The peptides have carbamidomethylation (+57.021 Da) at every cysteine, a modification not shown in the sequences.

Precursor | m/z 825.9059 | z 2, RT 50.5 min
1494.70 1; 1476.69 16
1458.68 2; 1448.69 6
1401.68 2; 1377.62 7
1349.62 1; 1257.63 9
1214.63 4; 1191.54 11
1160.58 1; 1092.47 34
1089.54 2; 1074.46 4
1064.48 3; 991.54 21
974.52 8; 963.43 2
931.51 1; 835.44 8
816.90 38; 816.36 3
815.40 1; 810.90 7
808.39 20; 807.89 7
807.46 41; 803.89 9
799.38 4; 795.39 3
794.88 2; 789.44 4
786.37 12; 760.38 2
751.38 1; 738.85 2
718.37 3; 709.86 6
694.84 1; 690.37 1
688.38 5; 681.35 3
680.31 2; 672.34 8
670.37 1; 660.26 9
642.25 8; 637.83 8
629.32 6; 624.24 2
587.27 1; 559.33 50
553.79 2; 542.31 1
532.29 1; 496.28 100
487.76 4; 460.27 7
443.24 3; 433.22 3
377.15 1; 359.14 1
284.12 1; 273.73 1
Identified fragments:
496.28 → y7++
559.33 → y4
816.90 → precursor-H2O++
1092.47 → b10
991.54 → y7
1476.69 → b13
1191.54 → b11
1257.63 → y10-NH3
660.26 → b7
642.25 → b7-H2O
974.52 → y7-NH3
672.34 → y11-H2O++
835.44 → y6
637.83 → y10++
1377.62 → b12
460.27 → y3
629.32 → y10-NH3++
709.86 → y12++
1448.69 → a13
688.38 → y5
1074.46 → b10-H2O
487.76 → y7-NH3++
1064.48 → a10
681.35 → y11++
443.24 → y3-NH3
816.36 → b8
433.22 → int(RFE)
1089.54 → y8-NH3
738.85 → b13++
760.38 → y13++
1401.68 → y12-NH3
680.31 → b12-H2O++
1458.68 → b13-H2O
963.43 → b9
553.79 → y8++
359.14 → b4-H2O
751.38 → y13-H2O++
1160.58 → y9-NH3
542.31 → y4-NH3
1349.62 → a12
587.27 → b11-H2O++
284.12 → int(PAD)
377.15 → b4
532.29 → int(RFEV)
670.37 → y5-H2O
Best match: MTGSPADRFEVWVR (very strong)
Elemental formula: C73H111N21O21S; Precursor mass error: -0.7 ppm; Matched intensity: 77%; Bonds covered: 12 of 13; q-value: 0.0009; Protein: Meprin A subunit alpha (Mep1a, P28825); Organism: Mus musculus; Order not fixed by the main ion series: P5-A6

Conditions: The sample was prepared from Mus musculus. The protease here was trypsin. Measured on LTQ Orbitrap (CID).